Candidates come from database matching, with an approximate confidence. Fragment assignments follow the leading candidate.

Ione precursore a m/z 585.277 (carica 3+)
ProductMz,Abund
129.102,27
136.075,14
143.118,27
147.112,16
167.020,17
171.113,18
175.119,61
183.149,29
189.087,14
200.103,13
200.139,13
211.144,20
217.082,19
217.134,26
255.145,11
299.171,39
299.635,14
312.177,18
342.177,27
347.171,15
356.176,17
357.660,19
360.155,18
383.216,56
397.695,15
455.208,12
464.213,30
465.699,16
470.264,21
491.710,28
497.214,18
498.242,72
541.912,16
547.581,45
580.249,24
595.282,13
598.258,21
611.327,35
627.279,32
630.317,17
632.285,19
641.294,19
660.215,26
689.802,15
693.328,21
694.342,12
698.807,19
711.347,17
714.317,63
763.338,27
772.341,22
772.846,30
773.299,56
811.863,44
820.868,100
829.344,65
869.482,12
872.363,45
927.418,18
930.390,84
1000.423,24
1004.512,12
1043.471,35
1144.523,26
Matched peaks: 175.12 [y1 +R] | 312.18 [y2 +H] | 383.22 [y3 +A] | 498.24 [y4 +D] | 627.28 [y5 +E] | 714.32 [y6 +S] | 357.66 [y6^2] | 829.34 [y7 +D] | 930.39 [y8 +T] | 465.70 [y8^2] | 1043.47 [y9 +L] | 1144.52 [y10 +T] | 641.29 [y11^2 +H] | 698.81 [y12^2 +D] | 772.34 [y13^2 +F] | 820.87 [y14^2 +P] | 547.58 [y14^3] | 211.14 [b2 +IP] | 711.35 [b6] | 356.18 [b6^2] | 632.29 [y11-H2O^2] | 689.80 [y12-H2O^2] | 763.34 [y13-H2O^2] | 811.86 [y14-H2O^2] | 347.17 [b6-H2O^2] | 183.15 [a2] | 189.09 [internal TD-CO] | 217.08 [internal TD] | 360.16 [internal PFD] | 497.21 [internal PFDH] | 598.26 [internal PFDHT] | 772.85 [y13^2 isotope]
Suggested sequence: IPFDHTLTDSEDAHR
Posterior probability: 0.99
Share of listed intensity explained: 61% | Backbone bonds with an ion: 14 of 14 | Residues the ladder does not order: none

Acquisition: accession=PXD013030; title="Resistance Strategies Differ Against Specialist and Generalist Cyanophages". Conditions of this sample: organism: Synechococcus; treatment: cyanophage infection. The protease used was trypsin. Peptides were fragmented with HCD and the spectra were recorded on Q Exactive.